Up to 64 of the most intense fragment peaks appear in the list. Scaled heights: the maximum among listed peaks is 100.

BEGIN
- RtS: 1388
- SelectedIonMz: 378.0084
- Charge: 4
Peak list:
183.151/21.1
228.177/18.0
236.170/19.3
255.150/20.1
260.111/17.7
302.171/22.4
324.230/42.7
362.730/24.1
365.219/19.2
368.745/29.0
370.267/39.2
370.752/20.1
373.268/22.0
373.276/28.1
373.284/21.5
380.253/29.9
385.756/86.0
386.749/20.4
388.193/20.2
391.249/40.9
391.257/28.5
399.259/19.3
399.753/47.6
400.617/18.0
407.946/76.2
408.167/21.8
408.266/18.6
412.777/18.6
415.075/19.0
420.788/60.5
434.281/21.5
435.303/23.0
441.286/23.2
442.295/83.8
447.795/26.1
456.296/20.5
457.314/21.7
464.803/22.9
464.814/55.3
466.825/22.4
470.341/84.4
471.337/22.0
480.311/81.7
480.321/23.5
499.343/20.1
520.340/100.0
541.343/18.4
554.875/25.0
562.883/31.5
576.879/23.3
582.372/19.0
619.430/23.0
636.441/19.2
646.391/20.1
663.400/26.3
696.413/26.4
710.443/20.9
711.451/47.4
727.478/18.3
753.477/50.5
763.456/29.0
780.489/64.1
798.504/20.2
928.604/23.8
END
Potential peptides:
1. RLRALSTLKPLLK (prob. 90%)
Elemental formula: C69H129N21O16
Precursor mass error: +7.9 ppm
Share of listed intensity explained: 26%
Backbone bonds with an ion: 4 of 12
Species: Mus musculus
Residues the ladder does not order: R1-T7, L11-K13
Peaks accounted for: 373.284 is y3 +LLK, 470.341 is y4 +P, 798.504 is b7, 399.753 is b7^2, 456.296 is b8^2 +L, 520.340 is b9^2 +K, 441.286 is y8-18^2, 480.311 is b4-17, 780.489 is b7-18, 302.171 is internal LST, 324.230 is internal PLL

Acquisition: The biological source of the sample is Mus musculus. Data were acquired on peptides that had not been treated with a protease. Analysis was carried out on timsTOF HT.